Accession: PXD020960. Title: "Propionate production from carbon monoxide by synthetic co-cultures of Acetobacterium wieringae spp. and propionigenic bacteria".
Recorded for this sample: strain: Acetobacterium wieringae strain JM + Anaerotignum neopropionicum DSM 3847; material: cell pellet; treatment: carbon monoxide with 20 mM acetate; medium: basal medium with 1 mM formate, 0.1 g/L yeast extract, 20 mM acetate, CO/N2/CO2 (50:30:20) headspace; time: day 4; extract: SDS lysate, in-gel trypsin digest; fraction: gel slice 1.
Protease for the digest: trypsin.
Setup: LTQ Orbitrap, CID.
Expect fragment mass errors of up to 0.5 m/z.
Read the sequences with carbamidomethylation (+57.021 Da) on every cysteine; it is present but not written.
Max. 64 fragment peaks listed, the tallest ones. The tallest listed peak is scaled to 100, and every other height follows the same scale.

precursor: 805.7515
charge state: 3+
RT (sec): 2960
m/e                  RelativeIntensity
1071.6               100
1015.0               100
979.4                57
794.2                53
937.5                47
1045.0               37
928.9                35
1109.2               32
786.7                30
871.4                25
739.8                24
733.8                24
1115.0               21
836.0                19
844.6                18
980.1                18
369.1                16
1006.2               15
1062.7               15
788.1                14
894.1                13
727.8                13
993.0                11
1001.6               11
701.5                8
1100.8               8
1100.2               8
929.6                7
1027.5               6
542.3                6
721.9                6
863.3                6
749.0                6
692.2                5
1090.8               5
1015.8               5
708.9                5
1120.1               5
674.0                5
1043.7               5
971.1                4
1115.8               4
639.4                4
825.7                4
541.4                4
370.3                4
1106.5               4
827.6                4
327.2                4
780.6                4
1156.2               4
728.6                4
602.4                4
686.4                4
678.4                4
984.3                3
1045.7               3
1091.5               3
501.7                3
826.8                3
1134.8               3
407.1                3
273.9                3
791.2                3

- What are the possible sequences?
  #1 WSIATDAVEALTDEVIPNKNTK: 99%

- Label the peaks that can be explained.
  b5-H2O 541.4, y12 2+ 686.4, y6 701.5, y14 2+ 786.7, y15 2+ 836.0, b8 844.6, y16 2+ 871.4, y17 2+ 928.9, y18 2+ 979.4, y19-H2O 2+ 1006.2, y19 2+ 1015.0, y20-H2O 2+ 1062.7, y20 2+ 1071.6, y21 2+ 1115.0

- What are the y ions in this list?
  y6, y12, y14, y15, y16, y17, y18, y19, y20 and y21.

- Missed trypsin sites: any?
  1: after K19.